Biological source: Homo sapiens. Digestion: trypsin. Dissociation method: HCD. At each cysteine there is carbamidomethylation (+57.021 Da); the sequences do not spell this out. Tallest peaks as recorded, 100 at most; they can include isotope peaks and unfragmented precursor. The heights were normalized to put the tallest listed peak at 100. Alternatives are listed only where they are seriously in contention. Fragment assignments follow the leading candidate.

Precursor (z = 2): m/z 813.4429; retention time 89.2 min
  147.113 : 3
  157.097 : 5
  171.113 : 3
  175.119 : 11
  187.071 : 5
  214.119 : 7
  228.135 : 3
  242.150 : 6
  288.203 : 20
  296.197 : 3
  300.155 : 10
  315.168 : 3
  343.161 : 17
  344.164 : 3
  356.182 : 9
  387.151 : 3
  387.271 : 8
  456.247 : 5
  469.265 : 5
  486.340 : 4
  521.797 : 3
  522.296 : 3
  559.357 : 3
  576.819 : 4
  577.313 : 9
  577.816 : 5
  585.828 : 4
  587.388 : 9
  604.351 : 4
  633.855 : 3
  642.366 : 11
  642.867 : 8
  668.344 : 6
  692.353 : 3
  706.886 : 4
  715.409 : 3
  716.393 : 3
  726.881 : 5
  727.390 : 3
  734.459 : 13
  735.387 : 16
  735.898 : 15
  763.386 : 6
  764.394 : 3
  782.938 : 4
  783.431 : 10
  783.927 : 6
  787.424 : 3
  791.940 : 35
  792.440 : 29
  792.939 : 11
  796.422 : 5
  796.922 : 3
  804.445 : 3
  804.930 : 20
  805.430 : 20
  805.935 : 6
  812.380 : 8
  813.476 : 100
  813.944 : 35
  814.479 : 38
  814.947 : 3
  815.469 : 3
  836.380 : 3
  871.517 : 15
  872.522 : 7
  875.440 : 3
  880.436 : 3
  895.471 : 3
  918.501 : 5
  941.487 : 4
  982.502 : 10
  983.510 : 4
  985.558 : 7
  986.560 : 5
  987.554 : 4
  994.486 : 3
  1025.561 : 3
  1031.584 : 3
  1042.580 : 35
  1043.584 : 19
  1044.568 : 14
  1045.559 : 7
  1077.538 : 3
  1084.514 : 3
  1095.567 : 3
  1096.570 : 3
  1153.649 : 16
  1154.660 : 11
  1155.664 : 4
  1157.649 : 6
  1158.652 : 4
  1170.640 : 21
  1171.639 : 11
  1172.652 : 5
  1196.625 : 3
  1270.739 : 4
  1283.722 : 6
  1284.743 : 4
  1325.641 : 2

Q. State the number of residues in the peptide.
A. 14 residues in total.

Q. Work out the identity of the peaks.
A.
| m/z | ion |
|---|---|
| 157.097 | b1+ |
| 175.119 | y1+ |
| 187.071 | internal GE |
| 214.119 | b2+ |
| 242.150 | internal LQ |
| 288.203 | y2+ |
| 300.155 | internal GEL |
| 315.168 | a3+ |
| 343.161 | b3+ |
| 344.164 | b3+ 13C |
| 387.271 | y3+ |
| 456.247 | b4+ |
| 486.340 | y4+ |
| 521.797 | y9++ |
| 522.296 | y9++ 13C |
| 576.819 | y10-H2O++ |
| 577.313 | y10-NH3++ |
| 577.816 | y10-NH3++ 13C |
| 585.828 | y10++ |
| 587.388 | y5+ |
| 633.855 | y11-NH3++ |
| 642.366 | y11++ |
| 642.867 | y11++ 13C |
| 706.886 | y12++ |
| 726.881 | y13-NH3++ |
| 734.459 | y6+ |
| 804.930 | precursor-NH3++ |
| 805.430 | precursor-NH3++ 13C |
| 805.935 | precursor-NH3++ 13C2 |
| 871.517 | y7+ |
| 872.522 | y7+ 13C |
| 985.558 | y8+ |
| 986.560 | y8+ 13C |
| 1025.561 | y9-NH3+ |
| 1042.580 | y9+ |
| 1043.584 | y9+ 13C |
| 1170.640 | y10+ |
| 1171.639 | y10+ 13C |
| 1172.652 | y10+ 13C2 |
| 1283.722 | y11+ |

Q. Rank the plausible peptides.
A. {"[Carbamyl]-LGELQGNHFTVVLR": "almost certain, 99%"}

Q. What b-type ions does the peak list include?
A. b1, b2, b3 and b4.

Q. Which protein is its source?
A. Pseudouridylate synthase 7 homolog (PUS7, Q96PZ0), residues 337 to 350.